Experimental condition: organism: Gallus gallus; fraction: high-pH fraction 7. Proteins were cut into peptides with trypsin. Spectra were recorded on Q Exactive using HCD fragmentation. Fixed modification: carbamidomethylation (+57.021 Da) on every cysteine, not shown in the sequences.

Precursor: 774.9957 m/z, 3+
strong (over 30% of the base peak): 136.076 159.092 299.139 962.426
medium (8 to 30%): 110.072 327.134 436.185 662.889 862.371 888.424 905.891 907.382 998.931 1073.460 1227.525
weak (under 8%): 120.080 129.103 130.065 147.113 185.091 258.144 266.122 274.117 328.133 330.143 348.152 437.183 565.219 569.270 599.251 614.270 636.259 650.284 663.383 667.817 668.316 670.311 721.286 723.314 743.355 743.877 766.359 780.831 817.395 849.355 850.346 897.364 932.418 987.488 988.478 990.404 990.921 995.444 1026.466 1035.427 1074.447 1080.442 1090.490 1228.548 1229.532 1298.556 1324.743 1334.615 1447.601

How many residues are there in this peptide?
Residues: 18.

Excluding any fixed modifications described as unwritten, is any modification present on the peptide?
No, none to report.

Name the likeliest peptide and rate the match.
* YYWSYDFAHQPTQAECEK (99%)

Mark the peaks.
immonium H: 110.07
immonium F: 120.08
y1-H2O: 129.10
y2-NH3++: 130.07
immonium Y: 136.08
y1: 147.11
immonium W: 159.09
y2-H2O: 258.14
internal-HQ: 266.12
y4-H2O++: 274.12
a2: 299.14
b2: 327.13
y3: 436.19
internal-YWS: 437.18
y4: 565.22
y10++: 614.27
y5: 636.26
b11-NH3++: 721.29
y12++: 723.31
y13++: 780.83
y14++: 862.37
y15-NH3++: 897.36
y15++: 905.89
y8: 962.43
y16-NH3++: 990.40
y16++: 998.93
y9-NH3: 1073.46
y17++: 1080.44
y9: 1090.49
y10: 1227.53
y11: 1298.56

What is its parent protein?
Vitronectin (VTN, O12945, Gallus gallus), residues 276 to 293.

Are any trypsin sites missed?
No site was missed.